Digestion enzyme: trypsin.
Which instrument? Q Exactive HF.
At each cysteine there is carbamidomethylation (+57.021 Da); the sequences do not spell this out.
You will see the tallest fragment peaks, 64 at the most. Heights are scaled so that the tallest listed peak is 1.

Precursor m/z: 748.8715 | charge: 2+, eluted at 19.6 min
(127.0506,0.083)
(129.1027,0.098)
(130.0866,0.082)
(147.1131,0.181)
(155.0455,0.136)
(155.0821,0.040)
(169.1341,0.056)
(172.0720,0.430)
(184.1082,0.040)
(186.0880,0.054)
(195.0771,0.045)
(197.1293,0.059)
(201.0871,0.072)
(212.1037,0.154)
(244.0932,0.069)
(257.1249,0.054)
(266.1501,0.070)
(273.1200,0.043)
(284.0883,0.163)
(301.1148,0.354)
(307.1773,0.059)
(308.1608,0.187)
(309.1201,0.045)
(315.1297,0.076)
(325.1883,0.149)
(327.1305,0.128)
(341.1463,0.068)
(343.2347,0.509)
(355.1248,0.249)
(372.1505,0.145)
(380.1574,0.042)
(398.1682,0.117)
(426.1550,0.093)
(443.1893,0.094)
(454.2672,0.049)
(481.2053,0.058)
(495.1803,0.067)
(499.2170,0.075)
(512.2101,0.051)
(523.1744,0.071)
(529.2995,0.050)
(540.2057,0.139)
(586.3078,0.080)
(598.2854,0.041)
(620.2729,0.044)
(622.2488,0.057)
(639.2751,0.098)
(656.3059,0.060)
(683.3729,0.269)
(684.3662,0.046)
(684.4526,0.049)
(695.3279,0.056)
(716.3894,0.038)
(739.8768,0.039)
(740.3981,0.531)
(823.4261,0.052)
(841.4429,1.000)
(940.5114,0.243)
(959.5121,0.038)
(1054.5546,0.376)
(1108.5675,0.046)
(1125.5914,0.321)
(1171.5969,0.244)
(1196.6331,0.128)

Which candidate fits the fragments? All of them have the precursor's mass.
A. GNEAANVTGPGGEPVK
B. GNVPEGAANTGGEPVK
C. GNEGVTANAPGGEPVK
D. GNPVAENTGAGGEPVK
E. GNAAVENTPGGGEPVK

Candidate A.

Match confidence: 0.99
Identified fragments:
mz,ion
841.4429,y9
740.3981,y8
343.2347,y3
172.0720,b2
1054.5546,y11
301.1148,b3
1125.5914,y12
683.3729,y7
355.1248,b4-NH3
940.5114,y10
147.1131,y1
284.0883,b3-NH3
212.1037,internal GPG
372.1505,b4
540.2057,b6-NH3
155.0455,b2-NH3
1196.6331,y13
639.2751,b7-NH3
129.1027,y1-H2O
443.1893,b5
130.0866,y1-NH3
315.1297,internal NEA
201.0871,internal EA
244.0932,internal NE
341.1463,internal PGGE
656.3059,b7
197.1293,internal PV
169.1341,internal PV-CO
257.1249,internal AAN
186.0880,internal AN
823.4261,y9-H2O
529.2995,y5
454.2672,y4-H2O
1108.5675,y12-NH3
273.1200,a3
155.0821,internal GP